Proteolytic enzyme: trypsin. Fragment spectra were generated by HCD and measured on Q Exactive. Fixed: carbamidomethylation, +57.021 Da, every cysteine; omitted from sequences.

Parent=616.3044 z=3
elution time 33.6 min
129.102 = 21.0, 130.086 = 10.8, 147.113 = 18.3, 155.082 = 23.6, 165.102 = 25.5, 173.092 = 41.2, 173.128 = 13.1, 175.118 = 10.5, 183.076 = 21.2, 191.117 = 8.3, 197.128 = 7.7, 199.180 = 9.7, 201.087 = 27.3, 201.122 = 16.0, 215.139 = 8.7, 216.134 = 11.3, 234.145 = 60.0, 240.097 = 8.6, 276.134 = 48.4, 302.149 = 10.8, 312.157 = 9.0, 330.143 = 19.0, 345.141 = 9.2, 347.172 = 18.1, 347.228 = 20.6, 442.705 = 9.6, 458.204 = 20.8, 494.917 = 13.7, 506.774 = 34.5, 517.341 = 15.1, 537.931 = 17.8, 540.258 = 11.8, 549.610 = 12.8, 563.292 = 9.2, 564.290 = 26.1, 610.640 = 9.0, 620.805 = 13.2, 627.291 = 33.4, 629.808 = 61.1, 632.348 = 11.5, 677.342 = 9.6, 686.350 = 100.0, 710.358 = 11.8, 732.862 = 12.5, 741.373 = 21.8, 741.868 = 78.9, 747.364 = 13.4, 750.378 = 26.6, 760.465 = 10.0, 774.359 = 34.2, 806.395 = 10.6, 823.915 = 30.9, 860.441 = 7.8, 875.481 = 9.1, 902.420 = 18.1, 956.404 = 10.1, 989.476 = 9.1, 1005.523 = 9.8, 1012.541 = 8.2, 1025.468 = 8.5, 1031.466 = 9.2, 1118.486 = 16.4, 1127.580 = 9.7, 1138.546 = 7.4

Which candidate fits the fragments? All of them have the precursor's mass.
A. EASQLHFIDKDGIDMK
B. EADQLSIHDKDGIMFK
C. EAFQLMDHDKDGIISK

C (EAFQLMDHDKDGIISK).

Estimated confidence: 99%
Peak identities:
- 129.10: y1-H2O
- 130.09: y1-NH3
- 147.11: y1
- 173.09: a2
- 183.08: b2-H2O
- 201.09: b2
- 216.13: y2-H2O
- 234.15: y2
- 276.13: FQ internal
- 330.14: b3-H2O
- 347.17: AFQ internal
- 347.23: y3
- 458.20: b4-H2O
- 506.77: y9++
- 549.61: y14+++
- 564.29: y10++
- 620.81: y11-H2O++
- 629.81: y11++
- 677.34: y12-H2O++
- 686.35: y12++
- 741.37: y13-H2O++
- 741.87: y13-NH3++
- 750.38: y13++
- 823.92: y14++
- 875.48: y8
- 1012.54: y9
- 1127.58: y10
Likely interfering peptide: ISEQFSAM[Oxidation]FR (2+, m/z 616.29): y1 175.12, b2 201.12, y4 540.26, y5 627.29, y6 774.36, y7 902.42, y8 1031.47, y9 1118.49